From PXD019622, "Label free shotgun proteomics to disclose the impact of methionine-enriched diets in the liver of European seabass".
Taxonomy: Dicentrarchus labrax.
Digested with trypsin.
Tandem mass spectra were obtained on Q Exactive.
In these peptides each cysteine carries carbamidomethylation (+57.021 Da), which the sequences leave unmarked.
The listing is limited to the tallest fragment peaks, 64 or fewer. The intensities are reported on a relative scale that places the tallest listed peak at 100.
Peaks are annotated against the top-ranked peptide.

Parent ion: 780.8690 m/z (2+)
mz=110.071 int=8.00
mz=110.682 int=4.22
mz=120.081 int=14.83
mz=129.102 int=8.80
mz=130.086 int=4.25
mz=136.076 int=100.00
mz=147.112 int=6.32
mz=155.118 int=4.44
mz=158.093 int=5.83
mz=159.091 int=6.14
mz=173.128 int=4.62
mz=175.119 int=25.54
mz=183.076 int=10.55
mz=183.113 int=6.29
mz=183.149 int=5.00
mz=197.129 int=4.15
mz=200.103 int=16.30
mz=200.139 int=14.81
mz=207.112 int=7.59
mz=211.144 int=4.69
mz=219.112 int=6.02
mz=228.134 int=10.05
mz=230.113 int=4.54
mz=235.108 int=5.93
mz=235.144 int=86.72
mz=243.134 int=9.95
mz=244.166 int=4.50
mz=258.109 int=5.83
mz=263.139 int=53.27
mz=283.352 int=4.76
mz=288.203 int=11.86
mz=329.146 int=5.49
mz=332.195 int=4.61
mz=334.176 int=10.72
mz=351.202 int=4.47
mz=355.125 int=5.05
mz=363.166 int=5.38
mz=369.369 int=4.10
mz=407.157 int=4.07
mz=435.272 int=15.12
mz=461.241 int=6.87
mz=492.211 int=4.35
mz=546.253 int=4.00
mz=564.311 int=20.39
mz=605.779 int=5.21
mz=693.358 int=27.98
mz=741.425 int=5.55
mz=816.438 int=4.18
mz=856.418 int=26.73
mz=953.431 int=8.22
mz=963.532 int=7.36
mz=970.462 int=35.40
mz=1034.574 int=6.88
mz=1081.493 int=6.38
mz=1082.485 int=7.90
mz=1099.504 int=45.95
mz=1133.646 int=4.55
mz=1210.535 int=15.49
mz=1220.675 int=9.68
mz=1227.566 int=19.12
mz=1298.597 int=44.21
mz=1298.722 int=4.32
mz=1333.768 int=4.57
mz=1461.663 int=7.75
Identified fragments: y1+ +R = 175.119; y2+ +L = 288.203; y3+ +F = 435.272; y4+ +E = 564.311; y5+ +E = 693.358; y6+ +Y = 856.418; y7+ +N = 970.462; y8+ +E = 1099.504; y9+ +Q = 1227.566; y10+ +A = 1298.597; y11+ +Y = 1461.663; b2+ +VY = 263.139; b3+ +A = 334.176; y1-NH3+ = 158.093; y7-NH3+ = 953.431; y8-H2O+ = 1081.493; y8-NH3+ = 1082.485; y9-NH3+ = 1210.535; a2+ = 235.144; int. AQ = 200.103; int. YA-CO = 207.112; int. QE-CO = 230.113; int. YA = 235.108; int. QE = 258.109; int. AQE = 329.146; int. YAQ = 363.166; int. ENY = 407.157; int. YAQE = 492.211; immonium F = 120.081; immonium Y = 136.076
Peptide call: VYAQENYEEFLR
Posterior probability: 0.99
PTMs: none | Chemical formula: C71H101N17O23 | Calculated mass: 1559.7256 Da | Error: -1.4 ppm | Share of listed intensity explained: 76% | Bond coverage: 11 of 11 | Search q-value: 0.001 | Observed mass: 1559.723 Da | Residues the ladder does not order: none